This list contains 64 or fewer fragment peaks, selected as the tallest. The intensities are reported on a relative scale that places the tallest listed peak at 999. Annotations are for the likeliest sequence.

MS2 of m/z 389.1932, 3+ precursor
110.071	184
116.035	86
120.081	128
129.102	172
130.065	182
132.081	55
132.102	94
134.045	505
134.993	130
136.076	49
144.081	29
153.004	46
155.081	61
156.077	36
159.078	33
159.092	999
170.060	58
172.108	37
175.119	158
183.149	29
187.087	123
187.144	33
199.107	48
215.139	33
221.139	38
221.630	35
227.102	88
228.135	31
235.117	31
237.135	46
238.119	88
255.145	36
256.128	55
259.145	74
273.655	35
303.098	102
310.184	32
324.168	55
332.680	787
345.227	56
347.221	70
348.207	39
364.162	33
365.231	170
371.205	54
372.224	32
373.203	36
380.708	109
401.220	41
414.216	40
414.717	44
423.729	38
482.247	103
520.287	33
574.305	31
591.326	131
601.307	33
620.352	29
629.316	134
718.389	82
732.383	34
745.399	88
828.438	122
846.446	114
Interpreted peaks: immonium H 110.071 | y1-H2O 116.035 | y1 134.045 | int(PG) 155.081 | int(GT) 159.078 | immonium W 159.092 | int(PE-CO) 199.107 | int(PE) 227.102 | int(HP) 235.117 | int(VH) 237.135 | int(PGT-H2O) 238.119 | int(PGT) 256.128 | b3-H2O 347.221 | b3-NH3 348.207 | int(HPE) 364.162 | b3 365.231 | b7^2+ 373.203 | b8^2+ 423.729 | b5 591.326 | b7 745.399 | b8-H2O 828.438 | b8 846.446
Assignment: KVHPEPGTWD
Confidence: 0.99
PTMs: none; Molecular formula: C53H76N14O16; Calculated monoisotopic mass: 1164.5564 Da; Mass error: +1.2 ppm; Matched intensity: 47%; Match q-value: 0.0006

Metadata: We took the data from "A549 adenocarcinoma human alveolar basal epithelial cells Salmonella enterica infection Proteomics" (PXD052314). The study covers Escherichia coli and Homo sapiens. Recorded for this sample: strain: A549; material: cells. Digestion protocol: none (no protease). For these measurements the instrument was Orbitrap Exploris 480 and fragmentation was done by HCD.